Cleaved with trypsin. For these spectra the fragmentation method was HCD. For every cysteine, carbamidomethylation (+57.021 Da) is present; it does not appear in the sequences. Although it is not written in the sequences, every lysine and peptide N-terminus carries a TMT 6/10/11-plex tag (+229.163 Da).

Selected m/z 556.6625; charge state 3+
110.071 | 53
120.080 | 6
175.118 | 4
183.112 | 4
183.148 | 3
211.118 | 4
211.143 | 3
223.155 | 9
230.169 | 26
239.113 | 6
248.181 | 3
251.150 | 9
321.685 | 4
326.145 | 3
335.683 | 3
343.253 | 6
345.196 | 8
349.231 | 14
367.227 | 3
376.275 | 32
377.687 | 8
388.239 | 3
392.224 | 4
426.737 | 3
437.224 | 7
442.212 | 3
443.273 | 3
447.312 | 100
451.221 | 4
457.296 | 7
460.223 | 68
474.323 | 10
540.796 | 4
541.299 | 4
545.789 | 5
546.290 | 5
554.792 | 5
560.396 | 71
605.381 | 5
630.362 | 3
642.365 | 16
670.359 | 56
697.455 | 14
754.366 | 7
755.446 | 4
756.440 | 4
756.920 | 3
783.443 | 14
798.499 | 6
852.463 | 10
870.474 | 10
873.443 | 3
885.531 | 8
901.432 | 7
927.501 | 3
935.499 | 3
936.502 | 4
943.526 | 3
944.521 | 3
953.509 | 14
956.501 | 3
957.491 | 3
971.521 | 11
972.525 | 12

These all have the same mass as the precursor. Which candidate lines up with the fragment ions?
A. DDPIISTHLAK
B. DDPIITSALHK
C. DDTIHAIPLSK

It's A: DDPIISTHLAK. Matched b and y ions by option: 15 for A, 10 for B and 3 for C.

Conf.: 99%
Assigned peaks: 110.071 imm H; 183.148 int PI-CO; 211.118 int TH-CO; 211.143 int PI; 223.155 int HL-CO; 230.169 cleaved tag; 239.113 int TH; 251.150 int HL; 326.145 int STH; 345.196 b1+; 349.231 y4++; 376.275 y1+; 442.212 b2-H2O+; 443.273 y6++; 447.312 y2+; 460.223 b2+; 545.789 b8-H2O++; 546.290 b8-H2O++ isotope; 554.792 b8++; 560.396 y3+; 642.365 a4+; 670.359 b4+; 697.455 y4+; 755.446 a5+; 783.443 b5+; 798.499 y5+; 852.463 b6-H2O+; 870.474 b6+; 885.531 y6+; 943.526 a7+; 953.509 b7-H2O+; 971.521 b7+; 972.525 b7+ isotope